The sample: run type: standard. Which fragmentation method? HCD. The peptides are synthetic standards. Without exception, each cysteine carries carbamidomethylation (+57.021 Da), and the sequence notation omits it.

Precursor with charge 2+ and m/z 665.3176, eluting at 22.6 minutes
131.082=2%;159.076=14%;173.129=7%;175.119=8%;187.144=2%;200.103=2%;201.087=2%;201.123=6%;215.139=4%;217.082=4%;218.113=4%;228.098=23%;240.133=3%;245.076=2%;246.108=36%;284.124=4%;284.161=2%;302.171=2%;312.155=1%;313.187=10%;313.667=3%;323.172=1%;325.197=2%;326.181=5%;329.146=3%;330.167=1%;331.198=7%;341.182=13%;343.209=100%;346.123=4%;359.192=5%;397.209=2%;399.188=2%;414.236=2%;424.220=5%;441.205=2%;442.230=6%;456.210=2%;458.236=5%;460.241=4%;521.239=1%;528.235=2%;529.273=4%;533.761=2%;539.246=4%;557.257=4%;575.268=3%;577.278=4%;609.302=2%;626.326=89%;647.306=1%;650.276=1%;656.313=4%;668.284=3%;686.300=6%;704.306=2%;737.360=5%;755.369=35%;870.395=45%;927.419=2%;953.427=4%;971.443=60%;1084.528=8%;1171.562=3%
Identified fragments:
y1 +R: 175.119
y3 +PA: 343.209
y4 +D: 458.236
y5 +A: 529.273
y6 +P: 626.326
y6^2+: 313.667
y7 +E: 755.369
y8 +D: 870.395
y9 +T: 971.443
y10 +L: 1084.528
y11 +S: 1171.562
b2 +TG: 159.076
b3 +S: 246.108
b4 +L: 359.192
b5 +T: 460.241
b6 +D: 575.268
b7 +E: 704.306
y3-H2O: 325.197
y3-NH3: 326.181
y4-NH3: 441.205
y6-NH3: 609.302
y7-H2O: 737.360
y9-H2O: 953.427
y10-H2O^2+: 533.761
y11-H2O^2+: 577.278
b3-H2O: 228.098
b4-H2O: 341.182
b5-H2O: 442.230
b6-H2O: 557.257
b7-H2O: 686.300
a2: 131.082
a3: 218.113
a4: 331.198
precursor-H2O^2+: 656.313
internal SL-CO: 173.129
internal LT-CO: 187.144
internal SL: 201.123
internal LT: 215.139
internal TD: 217.082
internal DE: 245.076
internal PAD: 284.124
internal SLT-H2O: 284.161
internal SLT: 302.171
internal LTD-H2O: 312.155
internal LTD: 330.167
internal TDE: 346.123
Best candidate: TGSLTDEPADPAR
Estimated confidence: firm
PTMs: none | Chemical formula: C54H88N16O23 | Observed mass: 1328.621 Da